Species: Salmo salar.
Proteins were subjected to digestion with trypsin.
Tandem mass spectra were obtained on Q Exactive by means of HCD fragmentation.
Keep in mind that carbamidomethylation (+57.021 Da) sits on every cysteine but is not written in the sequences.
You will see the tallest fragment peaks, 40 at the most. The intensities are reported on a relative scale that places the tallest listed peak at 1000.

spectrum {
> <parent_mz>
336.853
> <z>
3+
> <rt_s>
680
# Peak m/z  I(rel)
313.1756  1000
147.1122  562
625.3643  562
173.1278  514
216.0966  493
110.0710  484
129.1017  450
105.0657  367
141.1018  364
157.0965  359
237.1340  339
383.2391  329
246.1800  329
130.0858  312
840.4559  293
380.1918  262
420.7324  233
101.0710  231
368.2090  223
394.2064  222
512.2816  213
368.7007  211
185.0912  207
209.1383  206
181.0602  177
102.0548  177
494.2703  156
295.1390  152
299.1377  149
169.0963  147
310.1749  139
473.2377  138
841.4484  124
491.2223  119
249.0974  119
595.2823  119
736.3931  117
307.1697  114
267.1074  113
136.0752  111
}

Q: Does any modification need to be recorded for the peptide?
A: No modifications to list.

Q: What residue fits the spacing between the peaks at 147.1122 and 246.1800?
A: The difference is 99.0678, which corresponds to valine (V), residue mass 99.0684.

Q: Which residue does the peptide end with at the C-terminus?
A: Lysine, i.e. K.

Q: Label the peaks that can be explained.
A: y1 147.11; y2 246.18; y3 383.24; y4 512.28; y5 625.36; y7 840.46; y7^2+ 420.73; y8^3+ 313.18; b2 169.10; y1-H2O 129.10; y1-NH3 130.09; y4-H2O 494.27; y6-NH3 736.39; y6-H2O^2+ 368.21; y6-NH3^2+ 368.70; a2 141.10; internal PS-CO 157.10; internal PS 185.09; internal HV-CO 209.14; internal SQ 216.10; internal HV 237.13; internal EH-H2O 249.10; internal EH 267.11; internal LEH 380.19; immonium Q 101.07; immonium E 102.05; immonium H 110.07

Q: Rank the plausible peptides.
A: APSQLEHVK
Probability correct: 99%
Also possible: none